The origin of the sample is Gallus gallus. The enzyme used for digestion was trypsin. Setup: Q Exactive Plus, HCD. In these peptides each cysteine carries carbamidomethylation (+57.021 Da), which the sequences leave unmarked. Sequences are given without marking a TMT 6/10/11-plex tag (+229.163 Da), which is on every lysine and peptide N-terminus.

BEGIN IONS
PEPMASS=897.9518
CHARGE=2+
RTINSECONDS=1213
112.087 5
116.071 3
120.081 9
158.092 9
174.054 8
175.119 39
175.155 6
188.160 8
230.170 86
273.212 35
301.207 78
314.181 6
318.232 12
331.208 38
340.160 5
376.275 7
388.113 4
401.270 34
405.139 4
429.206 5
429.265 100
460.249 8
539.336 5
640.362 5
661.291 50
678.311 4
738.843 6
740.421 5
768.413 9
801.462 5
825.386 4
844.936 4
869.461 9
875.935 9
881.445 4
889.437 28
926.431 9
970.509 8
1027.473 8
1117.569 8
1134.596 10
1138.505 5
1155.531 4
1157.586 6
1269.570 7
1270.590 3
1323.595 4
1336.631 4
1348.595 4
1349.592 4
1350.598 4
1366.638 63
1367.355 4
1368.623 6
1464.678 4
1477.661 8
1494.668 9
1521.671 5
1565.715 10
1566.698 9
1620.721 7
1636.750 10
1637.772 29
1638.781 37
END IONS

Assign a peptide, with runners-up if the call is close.
AQPNQTTFW[Dioxidation]EGVR
How sure: 0.90

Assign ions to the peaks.
imm(R-NH3) at 112.09; imm(F) at 120.08; y1-NH3 at 158.09; y1 at 175.12; cleaved tag at 230.17; a1 at 273.21; b1 at 301.21; y3-NH3 at 314.18; y3 at 331.21; QPN internal at 340.16; a2 at 401.27; W[Dioxidation]EG internal at 405.14; b2 at 429.27; y4 at 460.25; b4 at 640.36; y5-NH3 at 661.29; y5 at 678.31; y12-H2O²⁺ at 738.84; a5 at 740.42; b5 at 768.41; y6 at 825.39; b6 at 869.46; prec-NH3²⁺ at 889.44; y7 at 926.43; b7 at 970.51; y8 at 1027.47; b8 at 1117.57; y9-NH3 at 1138.51; y9 at 1155.53; y10 at 1269.57; y11-H2O at 1348.60; y11-NH3 at 1349.59; y11-NH3 13C at 1350.60; y11 at 1366.64; b10 at 1464.68; y12-NH3 at 1477.66; y12 at 1494.67

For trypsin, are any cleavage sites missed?
There are none.